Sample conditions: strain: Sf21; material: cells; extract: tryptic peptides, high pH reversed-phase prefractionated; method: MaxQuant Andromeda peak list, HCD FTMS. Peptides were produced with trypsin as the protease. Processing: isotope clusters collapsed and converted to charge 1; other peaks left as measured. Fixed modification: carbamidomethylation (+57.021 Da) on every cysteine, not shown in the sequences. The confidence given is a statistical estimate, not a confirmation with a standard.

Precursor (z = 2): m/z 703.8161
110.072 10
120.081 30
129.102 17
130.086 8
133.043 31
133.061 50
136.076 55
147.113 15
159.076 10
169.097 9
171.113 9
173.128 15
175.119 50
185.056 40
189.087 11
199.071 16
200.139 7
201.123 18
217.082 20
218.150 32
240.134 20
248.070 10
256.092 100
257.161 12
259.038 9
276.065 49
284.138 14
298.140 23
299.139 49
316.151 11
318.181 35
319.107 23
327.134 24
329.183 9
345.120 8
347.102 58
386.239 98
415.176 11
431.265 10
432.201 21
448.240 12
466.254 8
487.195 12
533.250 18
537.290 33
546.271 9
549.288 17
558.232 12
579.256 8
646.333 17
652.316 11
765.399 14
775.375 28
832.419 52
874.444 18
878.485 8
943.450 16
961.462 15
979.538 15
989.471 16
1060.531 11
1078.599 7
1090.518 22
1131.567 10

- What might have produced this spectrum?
  1. DCAVEPWTTEAK (high, 99%)

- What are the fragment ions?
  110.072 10 ?
120.081 30 ?
129.102 17 y1-H2O+
130.086 8 y1-NH3+
133.043 31 imm C(cam)
133.061 50 ?
136.076 55 ?
147.113 15 y1+
159.076 10 ?
169.097 9 ?
171.113 9 ?
173.128 15 ?
175.119 50 ?
185.056 40 ?
189.087 11 ?
199.071 16 ?
200.139 7 y2-H2O+
201.123 18 y2-NH3+
217.082 20 ?
218.150 32 y2+
240.134 20 ?
248.070 10 a2+
256.092 100 ?
257.161 12 ?
259.038 9 ?
276.065 49 b2+
284.138 14 ?
298.140 23 ?
299.139 49 ?
316.151 11 ?
318.181 35 ?
319.107 23 a3+
327.134 24 ?
329.183 9 y3-H2O+
345.120 8 ?
347.102 58 b3+
386.239 98 ?
415.176 11 ?
431.265 10 ?
432.201 21 ?
448.240 12 y4+
466.254 8 ?
487.195 12 ?
533.250 18 ?
537.290 33 ?
546.271 9 ?
549.288 17 y5+
558.232 12 ?
579.256 8 ?
646.333 17 ?
652.316 11 ?
765.399 14 ?
775.375 28 ?
832.419 52 y7+
874.444 18 ?
878.485 8 ?
943.450 16 y8-H2O+
961.462 15 y8+
979.538 15 ?
989.471 16 ?
1060.531 11 y9+
1078.599 7 ?
1090.518 22 ?
1131.567 10 y10+

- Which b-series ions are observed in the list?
  b2 and b3.